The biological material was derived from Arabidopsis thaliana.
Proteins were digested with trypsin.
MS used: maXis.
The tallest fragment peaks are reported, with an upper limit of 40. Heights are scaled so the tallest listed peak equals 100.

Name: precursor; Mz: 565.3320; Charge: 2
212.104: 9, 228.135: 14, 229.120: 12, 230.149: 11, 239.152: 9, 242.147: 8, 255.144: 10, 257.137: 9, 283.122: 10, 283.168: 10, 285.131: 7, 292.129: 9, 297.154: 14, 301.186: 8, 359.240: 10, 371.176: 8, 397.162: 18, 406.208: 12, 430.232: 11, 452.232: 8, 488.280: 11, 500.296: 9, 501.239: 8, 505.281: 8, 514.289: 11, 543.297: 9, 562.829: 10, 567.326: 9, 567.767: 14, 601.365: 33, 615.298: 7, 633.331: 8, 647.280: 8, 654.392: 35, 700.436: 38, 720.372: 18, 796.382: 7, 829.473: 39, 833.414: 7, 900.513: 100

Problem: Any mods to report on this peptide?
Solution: Modifications to report: none.

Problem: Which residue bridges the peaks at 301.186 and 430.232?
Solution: They sit 129.046 apart, and that matches glutamate (E) (residue mass 129.043).

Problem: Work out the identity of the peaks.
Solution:
900.513  y8
829.473  y7
700.436  y6
601.365  y5
488.280  y4
430.232  b4
230.149  b2
359.240  y3
301.186  b3

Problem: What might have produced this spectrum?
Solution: TKAEVIEIAR
Probability correct: 99%

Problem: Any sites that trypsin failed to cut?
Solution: missed=1; after K2.

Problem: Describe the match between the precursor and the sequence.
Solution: Since the calculated m/z is 565.3324, the error works out to -0.7 ppm.